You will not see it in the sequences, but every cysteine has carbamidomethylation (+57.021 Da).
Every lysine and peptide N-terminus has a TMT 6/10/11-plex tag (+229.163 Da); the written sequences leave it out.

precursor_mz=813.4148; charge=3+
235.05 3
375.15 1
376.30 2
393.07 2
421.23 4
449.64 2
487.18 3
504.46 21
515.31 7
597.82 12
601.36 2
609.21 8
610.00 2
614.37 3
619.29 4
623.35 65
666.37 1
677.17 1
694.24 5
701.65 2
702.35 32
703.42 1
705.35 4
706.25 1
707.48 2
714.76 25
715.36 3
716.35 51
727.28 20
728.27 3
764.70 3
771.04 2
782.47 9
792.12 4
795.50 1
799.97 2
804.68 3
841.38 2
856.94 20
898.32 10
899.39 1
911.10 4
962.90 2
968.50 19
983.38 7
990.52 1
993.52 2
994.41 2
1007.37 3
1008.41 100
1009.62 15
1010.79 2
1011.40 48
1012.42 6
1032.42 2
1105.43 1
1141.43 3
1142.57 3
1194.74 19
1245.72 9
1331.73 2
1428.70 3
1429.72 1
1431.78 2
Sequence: NGNPNGGGLPHWPEYDQK
Posterior probability: 99%
Modifications: only the fixed ones
Molecular formula: C103[13C]8H162N28[15N]2O32
Monoisotopic mass: 2437.2181 Da
Precursor error: +1.9 ppm
Backbone bonds with an ion: 12 of 17
Protein: Carboxylesterase 1D (Ces1d, Q8VCT4)
Protein positions: 504-521
Explained peaks:
235.05 3 ?
375.15 1 ?
376.30 2 y1
393.07 2 ?
421.23 4 ?
449.64 2 ?
487.18 3 ?
504.46 21 y2
515.31 7 b3
597.82 12 y7^2
601.36 2 ?
609.21 8 ?
610.00 2 ?
614.37 3 ?
619.29 4 y3
623.35 65 ?
666.37 1 ?
677.17 1 ?
694.24 5 ?
701.65 2 ?
702.35 32 ?
703.42 1 ?
705.35 4 ?
706.25 1 ?
707.48 2 ?
714.76 25 y9^2
715.36 3 ?
716.35 51 b12^2
727.28 20 ?
728.27 3 ?
764.70 3 b13^2
771.04 2 ?
782.47 9 y4
792.12 4 ?
795.50 1 ?
799.97 2 y11^2
804.68 3 ?
841.38 2 ?
856.94 20 y13^2
898.32 10 ?
899.39 1 ?
911.10 4 ?
962.90 2 y15^2
968.50 19 ?
983.38 7 ?
990.52 1 ?
993.52 2 ?
994.41 2 ?
1007.37 3 ?
1008.41 100 y6
1009.62 15 ?
1010.79 2 ?
1011.40 48 ?
1012.42 6 ?
1032.42 2 ?
1105.43 1 ?
1141.43 3 ?
1142.57 3 ?
1194.74 19 y7
1245.72 9 ?
1331.73 2 y8
1428.70 3 y9
1429.72 1 y9+i
1431.78 2 ?

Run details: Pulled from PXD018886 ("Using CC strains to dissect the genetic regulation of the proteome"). Taxonomy: Mus musculus. Liver proteomes from male and female mice of 58 Collaborative Cross inbred strains were profiled to study genetic and sex regulation of protein abundance and map protein QTLs. Samples were multiplexed in twelve TMT11plex sets with a pooled reference channel, each fractionated before LC-MS/MS. The protease here was trypsin. For these measurements the instrument was Orbitrap Fusion Lumos and fragmentation was done by CID. Fragment tolerance: 0.5 m/z.